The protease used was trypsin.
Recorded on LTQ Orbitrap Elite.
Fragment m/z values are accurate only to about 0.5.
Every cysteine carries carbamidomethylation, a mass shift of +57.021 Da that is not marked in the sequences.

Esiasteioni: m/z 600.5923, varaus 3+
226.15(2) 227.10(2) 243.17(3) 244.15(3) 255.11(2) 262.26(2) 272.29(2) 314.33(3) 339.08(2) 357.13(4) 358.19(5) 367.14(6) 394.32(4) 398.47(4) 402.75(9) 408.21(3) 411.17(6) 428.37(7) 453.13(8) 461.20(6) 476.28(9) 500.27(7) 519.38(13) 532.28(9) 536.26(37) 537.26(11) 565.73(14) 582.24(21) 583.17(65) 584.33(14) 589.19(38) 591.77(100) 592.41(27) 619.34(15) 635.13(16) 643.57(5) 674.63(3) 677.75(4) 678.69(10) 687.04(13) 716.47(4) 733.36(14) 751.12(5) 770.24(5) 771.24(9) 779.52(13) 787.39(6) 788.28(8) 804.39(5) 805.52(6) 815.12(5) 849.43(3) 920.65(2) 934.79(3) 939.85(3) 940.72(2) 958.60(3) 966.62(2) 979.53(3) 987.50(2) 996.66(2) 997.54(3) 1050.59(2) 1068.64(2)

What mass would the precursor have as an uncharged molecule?
1798.755 Da [(m/z − 1.00728) × 3].

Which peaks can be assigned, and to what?
314.33 y2, 461.20 y3, 532.28 y4, 619.34 y5, 733.36 y6, 804.39 y7, 402.75 y7^2, 476.28 y8^2, 643.57 y11^2, 687.04 y12^2, 751.12 y13^2, 779.52 y14^2, 815.12 y15^2, 243.17 b3, 428.37 b5, 849.43 b9, 635.13 b13^2, 787.39 y7-17, 226.15 b3-17, 411.17 b5-17, 582.24 b12-18^2

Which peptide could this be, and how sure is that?
GNAGQSNYGFANSAM[+15.9949]ER[+10.0083]
Assignment confidence: almost certain, 99%

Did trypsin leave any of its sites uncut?
Missed sites: 0.